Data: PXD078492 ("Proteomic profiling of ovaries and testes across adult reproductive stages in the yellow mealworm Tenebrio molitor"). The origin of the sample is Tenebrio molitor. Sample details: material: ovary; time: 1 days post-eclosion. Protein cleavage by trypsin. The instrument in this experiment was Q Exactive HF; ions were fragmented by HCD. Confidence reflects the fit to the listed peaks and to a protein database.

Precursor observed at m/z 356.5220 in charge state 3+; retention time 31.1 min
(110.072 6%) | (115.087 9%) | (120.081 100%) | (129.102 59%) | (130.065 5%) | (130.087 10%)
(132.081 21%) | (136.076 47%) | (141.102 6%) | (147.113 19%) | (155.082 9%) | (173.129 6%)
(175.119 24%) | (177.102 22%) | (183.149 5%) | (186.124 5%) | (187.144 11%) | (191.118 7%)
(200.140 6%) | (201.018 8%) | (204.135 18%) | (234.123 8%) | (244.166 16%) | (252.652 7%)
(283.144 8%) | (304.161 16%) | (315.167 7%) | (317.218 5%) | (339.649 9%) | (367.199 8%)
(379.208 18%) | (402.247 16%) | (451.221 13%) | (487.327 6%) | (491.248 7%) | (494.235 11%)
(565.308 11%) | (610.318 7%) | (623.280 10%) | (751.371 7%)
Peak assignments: 147.113 -> y1 +K, 204.135 -> y2 +G, 491.248 -> y5 +GTE, 129.102 -> y1-H2O, 130.087 -> y1-NH3, 186.124 -> y2-H2O, 315.167 -> y3-H2O, 177.102 -> a1, 402.247 -> a3, 120.081 -> immonium F
Hits: {"(+57.02)-FKPFGTEGK": 0.30}
Precursor neutral mass: 1066.544 Da